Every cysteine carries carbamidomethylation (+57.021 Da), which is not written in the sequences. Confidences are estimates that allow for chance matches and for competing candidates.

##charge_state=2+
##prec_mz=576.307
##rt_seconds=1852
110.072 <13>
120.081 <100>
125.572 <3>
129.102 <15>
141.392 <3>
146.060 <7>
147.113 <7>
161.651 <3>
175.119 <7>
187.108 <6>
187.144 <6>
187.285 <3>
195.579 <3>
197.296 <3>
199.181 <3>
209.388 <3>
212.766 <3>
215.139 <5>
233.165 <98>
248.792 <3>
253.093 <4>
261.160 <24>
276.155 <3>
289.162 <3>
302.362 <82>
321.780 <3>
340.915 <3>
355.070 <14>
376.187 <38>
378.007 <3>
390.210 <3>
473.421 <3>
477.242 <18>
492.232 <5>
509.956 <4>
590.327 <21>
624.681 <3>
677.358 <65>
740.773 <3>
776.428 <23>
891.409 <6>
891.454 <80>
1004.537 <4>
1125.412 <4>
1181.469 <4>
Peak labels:
  120.081 F immonium
  175.119 y1
  187.108 internal-VS
  233.165 a2
  261.160 b2
  289.162 y2
  376.187 b3
  390.210 y3
  477.242 y4
  590.327 y5
  677.358 y6
  776.428 y7
  891.454 y8
  1004.537 y9
Sequence: FLDVSISTNR
Reliability: confident
Modified residues: none
Calculated mass: 1150.5982 Da
Explained intensity: 68%
Bonds covered: 9 of 9
Residues the ladder does not order: none

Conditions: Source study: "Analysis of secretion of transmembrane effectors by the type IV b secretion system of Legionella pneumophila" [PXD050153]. Sample: Legionella pneumophila. Peptides were produced with trypsin as the protease. Precursors were fragmented using HCD; instrument: Q Exactive.